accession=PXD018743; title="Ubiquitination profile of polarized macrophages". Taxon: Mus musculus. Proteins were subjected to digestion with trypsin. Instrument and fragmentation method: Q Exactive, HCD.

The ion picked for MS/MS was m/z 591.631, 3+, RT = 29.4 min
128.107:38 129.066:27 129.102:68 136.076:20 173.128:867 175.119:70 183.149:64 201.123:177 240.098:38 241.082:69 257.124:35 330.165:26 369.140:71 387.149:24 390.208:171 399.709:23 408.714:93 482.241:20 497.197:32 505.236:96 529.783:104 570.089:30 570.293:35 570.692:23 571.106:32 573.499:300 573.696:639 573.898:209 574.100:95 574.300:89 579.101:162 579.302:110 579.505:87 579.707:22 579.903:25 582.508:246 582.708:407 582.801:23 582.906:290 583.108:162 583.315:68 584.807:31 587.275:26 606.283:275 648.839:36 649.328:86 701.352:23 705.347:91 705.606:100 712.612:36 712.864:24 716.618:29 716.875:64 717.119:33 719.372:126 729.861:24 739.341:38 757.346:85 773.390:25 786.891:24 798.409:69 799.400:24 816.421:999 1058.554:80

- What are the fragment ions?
  175.119 [y1]; 390.208 [y3]; 505.236 [y4]; 606.283 [y5]; 719.372 [y6]; 816.421 [y7]; 408.714 [y7^2+]; 1058.554 [y8]; 529.783 [y8^2+]; 786.891 [y12^2+]; 201.123 [b2]; 330.165 [b3]; 701.352 [y6-H2O]; 798.409 [y7-H2O]; 799.400 [y7-NH3]; 399.709 [y7-H2O^2+]; 584.807 [y9-H2O^2+]; 648.839 [y10-H2O^2+]; 649.328 [y10-NH3^2+]; 173.128 [a2]; 257.124 [internal QQ]; 369.140 [internal EEQ-H2O]; 387.149 [internal EEQ]

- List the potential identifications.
  1) SIEEQQK(+114.04)PLTDSQR [high]

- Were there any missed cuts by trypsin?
  None were missed.

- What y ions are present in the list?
  y1, y3, y4, y5, y6, y7, y8 and y12.

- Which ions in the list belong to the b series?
  b2 and b3.